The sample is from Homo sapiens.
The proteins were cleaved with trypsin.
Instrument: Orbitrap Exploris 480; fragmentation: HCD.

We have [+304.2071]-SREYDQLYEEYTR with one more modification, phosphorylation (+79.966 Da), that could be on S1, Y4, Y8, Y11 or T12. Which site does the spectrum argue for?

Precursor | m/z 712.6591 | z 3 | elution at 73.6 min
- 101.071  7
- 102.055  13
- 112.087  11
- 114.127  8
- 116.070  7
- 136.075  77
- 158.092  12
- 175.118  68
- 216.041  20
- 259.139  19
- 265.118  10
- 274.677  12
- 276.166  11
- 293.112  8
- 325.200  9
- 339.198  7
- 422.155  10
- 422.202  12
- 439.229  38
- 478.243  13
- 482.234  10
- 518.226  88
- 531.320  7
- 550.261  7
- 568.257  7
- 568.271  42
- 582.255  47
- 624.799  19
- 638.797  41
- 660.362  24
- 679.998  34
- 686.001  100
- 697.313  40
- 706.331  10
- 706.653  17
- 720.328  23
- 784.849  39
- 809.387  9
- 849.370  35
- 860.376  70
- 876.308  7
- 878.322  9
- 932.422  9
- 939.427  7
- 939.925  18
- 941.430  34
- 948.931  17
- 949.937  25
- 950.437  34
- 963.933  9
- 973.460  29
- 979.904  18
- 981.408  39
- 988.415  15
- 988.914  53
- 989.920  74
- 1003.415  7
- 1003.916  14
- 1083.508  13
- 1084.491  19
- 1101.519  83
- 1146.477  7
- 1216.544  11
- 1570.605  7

The peptide is [+304.2071]-SREY[+79.9663]DQLYEEYTR, with the modification on Y4. What is seen for b_2²⁺ at 274.677 and b_3²⁺ at 339.198 fits Y4 and does not fit S1. The evidence from b_5²⁺ at 518.226, y_6 at 860.376 and y_8 at 1101.519 fits Y4 and not Y8. Looking at b_5²⁺ at 518.226, y_6 at 860.376 and y_8 at 1101.519, the match is with Y4, not with Y11.

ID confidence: very strong
What each peak is:
mz,ion
101.071,immonium Q
102.055,immonium E
112.087,immonium R-NH3
136.075,immonium Y
158.092,y_1-NH3
175.118,y_1
216.041,immonium Y(ph)
259.139,y_2-NH3
265.118,int. YT
274.677,b_2²⁺
276.166,y_2
293.112,int. YE
339.198,b_3²⁺
422.155,int. YEE
422.202,y_3-NH3
439.229,y_3
518.226,b_5²⁺
531.320,b_2-NH3
550.261,y_4-H2O
568.271,y_4
582.255,b_6²⁺
638.797,b_7²⁺
660.362,b_3-NH3
679.998,precursor-H3PO4³⁺
697.313,y_5
706.653,precursor-H2O³⁺
720.328,b_8²⁺
784.849,b_9²⁺
849.370,b_10²⁺
860.376,y_6
973.460,y_7
1083.508,y_8-H2O
1084.491,y_8-NH3
1101.519,y_8
1146.477,b_6-NH3
1216.544,y_9
1570.605,y_11-H2O